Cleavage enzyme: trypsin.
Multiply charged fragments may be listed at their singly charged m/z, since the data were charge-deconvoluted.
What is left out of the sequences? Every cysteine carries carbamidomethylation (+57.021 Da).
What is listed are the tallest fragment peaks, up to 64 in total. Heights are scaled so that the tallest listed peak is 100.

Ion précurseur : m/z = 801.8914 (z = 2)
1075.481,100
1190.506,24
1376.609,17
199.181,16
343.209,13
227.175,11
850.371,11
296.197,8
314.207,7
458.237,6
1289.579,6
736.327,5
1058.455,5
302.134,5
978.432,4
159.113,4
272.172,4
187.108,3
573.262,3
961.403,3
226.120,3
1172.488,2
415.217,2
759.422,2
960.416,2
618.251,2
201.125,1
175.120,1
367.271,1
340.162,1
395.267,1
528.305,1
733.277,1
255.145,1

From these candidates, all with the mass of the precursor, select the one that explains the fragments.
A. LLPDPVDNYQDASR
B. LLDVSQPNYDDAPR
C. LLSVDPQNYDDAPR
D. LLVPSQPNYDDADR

Choose C, LLSVDPQNYDDAPR.

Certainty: 99%
Assigned peaks:
* 175.12 = y1
* 272.17 = y2
* 343.21 = y3
* 458.24 = y4
* 573.26 = y5
* 736.33 = y6
* 850.37 = y7
* 978.43 = y8
* 1075.48 = y9
* 1190.51 = y10
* 1289.58 = y11
* 1376.61 = y12
* 227.18 = b2
* 314.21 = b3
* 528.31 = b5
* 255.15 = y2-NH3
* 960.42 = y8-H2O
* 961.40 = y8-NH3
* 1058.46 = y9-NH3
* 1172.49 = y10-H2O
* 296.20 = b3-H2O
* 395.27 = b4-H2O
* 199.18 = a2
* 159.11 = internal SV-CO
* 187.11 = internal SV
* 201.13 = internal LS
* 226.12 = internal PQ
* 302.13 = internal SVD
* 340.16 = internal PQN
* 415.22 = internal LSVD
* 618.25 = internal PQNYD
* 733.28 = internal PQNYDD